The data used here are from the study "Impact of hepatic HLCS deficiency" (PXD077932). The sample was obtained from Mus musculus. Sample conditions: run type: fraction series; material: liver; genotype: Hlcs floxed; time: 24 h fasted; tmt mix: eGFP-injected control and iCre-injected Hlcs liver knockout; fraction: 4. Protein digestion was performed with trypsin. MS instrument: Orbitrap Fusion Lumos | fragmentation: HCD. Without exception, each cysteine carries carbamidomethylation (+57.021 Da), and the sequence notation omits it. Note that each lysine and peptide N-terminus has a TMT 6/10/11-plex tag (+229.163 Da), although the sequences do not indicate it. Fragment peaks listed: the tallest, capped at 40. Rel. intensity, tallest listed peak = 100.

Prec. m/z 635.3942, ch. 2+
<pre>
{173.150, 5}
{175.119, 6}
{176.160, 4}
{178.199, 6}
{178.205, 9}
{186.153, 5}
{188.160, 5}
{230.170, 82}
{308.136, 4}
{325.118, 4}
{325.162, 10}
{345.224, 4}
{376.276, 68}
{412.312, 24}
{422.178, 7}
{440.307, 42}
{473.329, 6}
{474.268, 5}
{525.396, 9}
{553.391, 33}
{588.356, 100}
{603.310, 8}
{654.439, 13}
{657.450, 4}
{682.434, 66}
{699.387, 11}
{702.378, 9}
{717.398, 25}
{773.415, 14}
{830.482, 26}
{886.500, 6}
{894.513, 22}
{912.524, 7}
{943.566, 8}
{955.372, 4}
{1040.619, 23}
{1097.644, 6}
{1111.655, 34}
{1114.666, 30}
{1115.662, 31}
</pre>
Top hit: PILEPDK (prob. 99%)
Elemental formula: C53[13C]8H102N10[15N]2O16
Monoisotopic mass: 1268.7746 Da
Mass error: -0.6 ppm
Share of listed intensity explained: 67%
Bonds covered: 5 of 6
Protein: Hypoxia up-regulated protein 1 (Hyou1, Q9JKR6)
Location: 953-959
Taxon: Mus musculus
Explained peaks:
y1 +K: 376.276
y3 +PD: 588.356
y4 +E: 717.398
y5 +L: 830.482
y6 +I: 943.566
b2 +PI: 440.307
b3 +L: 553.391
b4 +E: 682.434
b6 +PD: 894.513
y4-H2O: 699.387
a2: 412.312
a3: 525.396
a4: 654.439
tag ion: 230.170